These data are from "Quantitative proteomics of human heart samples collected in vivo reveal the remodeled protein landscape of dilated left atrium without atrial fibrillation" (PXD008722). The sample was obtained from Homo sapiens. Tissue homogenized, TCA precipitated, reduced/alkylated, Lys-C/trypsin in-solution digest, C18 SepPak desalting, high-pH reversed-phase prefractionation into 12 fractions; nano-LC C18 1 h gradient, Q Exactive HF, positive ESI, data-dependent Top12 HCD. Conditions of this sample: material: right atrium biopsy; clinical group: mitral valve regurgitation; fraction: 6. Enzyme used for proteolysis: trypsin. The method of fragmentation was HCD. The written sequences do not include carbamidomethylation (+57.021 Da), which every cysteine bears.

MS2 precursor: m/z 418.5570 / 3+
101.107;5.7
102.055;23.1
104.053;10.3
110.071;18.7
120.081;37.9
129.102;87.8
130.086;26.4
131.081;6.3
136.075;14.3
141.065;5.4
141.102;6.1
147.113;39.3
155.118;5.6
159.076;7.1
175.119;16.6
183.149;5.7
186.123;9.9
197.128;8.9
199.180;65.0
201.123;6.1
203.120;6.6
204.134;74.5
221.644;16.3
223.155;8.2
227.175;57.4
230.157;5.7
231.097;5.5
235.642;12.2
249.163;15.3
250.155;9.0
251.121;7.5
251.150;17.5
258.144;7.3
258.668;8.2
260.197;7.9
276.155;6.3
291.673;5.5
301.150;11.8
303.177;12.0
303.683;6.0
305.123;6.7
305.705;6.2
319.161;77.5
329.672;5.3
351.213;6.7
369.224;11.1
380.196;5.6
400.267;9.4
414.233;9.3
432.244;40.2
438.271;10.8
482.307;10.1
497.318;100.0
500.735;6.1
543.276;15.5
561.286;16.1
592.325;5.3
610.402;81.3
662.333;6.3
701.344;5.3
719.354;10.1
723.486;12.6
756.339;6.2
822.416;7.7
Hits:
1. KKFMGTELN[Deamidated]GK - very high, 99%
Mods: deamidation on N9
Elemental formula: C55H92N14O17S
Calculated monoisotopic mass: 1252.6486 Da
Explained intensity: 44%
Backbone bonds with an ion: 8 of 10
From protein: D-3-phosphoglycerate dehydrogenase (PHGDH, O43175)
Protein positions: 136-146
Protein's organism: Homo sapiens
Peak identities: y1 at 147.113; y2 at 204.134; y3 at 319.161; y4 at 432.244; y5 at 561.286; y6 at 662.333; y7 at 719.354; b2 2+ at 129.102; b5 at 592.325; b7 at 822.416; y1-NH3 at 130.086; y2-H2O at 186.123; y3-H2O at 301.150; y4-H2O at 414.233; y5-H2O at 543.276; y7-H2O at 701.344; a1 at 101.107; E immonium at 102.055; M immonium at 104.053; F immonium at 120.081